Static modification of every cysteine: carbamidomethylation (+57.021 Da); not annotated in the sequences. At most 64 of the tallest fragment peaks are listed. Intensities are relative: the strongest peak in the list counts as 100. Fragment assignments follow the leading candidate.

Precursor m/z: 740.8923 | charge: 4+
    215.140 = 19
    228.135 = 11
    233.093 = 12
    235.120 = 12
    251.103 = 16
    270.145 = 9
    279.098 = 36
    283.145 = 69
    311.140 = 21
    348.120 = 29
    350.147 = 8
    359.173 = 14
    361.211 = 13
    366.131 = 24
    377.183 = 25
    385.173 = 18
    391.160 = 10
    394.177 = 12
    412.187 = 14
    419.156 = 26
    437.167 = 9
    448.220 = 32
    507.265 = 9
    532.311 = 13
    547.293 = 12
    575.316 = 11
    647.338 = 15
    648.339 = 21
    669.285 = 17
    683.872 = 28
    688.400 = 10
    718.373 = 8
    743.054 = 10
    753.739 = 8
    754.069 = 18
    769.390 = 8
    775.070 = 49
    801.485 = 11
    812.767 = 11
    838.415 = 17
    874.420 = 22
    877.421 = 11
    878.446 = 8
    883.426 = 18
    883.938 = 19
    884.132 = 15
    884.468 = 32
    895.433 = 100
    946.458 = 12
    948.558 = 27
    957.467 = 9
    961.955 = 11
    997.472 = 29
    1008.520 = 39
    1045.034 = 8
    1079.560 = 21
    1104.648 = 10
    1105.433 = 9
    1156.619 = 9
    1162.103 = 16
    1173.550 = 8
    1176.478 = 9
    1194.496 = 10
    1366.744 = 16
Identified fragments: 532.31 -> y5 | 647.34 -> y6 | 718.37 -> y7 | 946.46 -> y9 | 1366.74 -> y13 | 683.87 -> y13²⁺ | 1045.03 -> y19²⁺ | 1162.10 -> y21²⁺ | 775.07 -> y21³⁺ | 812.77 -> y22³⁺ | 884.13 -> y24³⁺ | 311.14 -> b2 | 412.19 -> b3 | 394.18 -> b3-H2O | 507.27 -> b4-H2O | 283.15 -> a2 | 350.15 -> PHD internal | 884.47 -> y24³⁺ isotope
Best hit: FYTLIPHDFGM(ox)KKPPLLNNADSVQAK
How sure: 90%
Calculated monoisotopic mass: 2959.5266 Da
Error: +4.6 ppm
Explained intensity: 30%
Protein match: Poly [ADP-ribose] polymerase 1 (PARP1, P09874)
Protein's organism: Homo sapiens
Residues the ladder does not order: F1-Y2, P6-H7, D8-K13, P14-L17, S22-K26

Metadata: The origin of the sample is Homo sapiens. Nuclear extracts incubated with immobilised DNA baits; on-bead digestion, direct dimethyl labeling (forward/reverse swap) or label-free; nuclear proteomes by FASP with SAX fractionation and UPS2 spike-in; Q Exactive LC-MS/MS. Recorded for this sample: treatment: SP1 motif DNA; method: label-free; reduction/alkylation: DTT and iodoacetamide. Digestion enzyme: trypsin. The fragmentation method was HCD.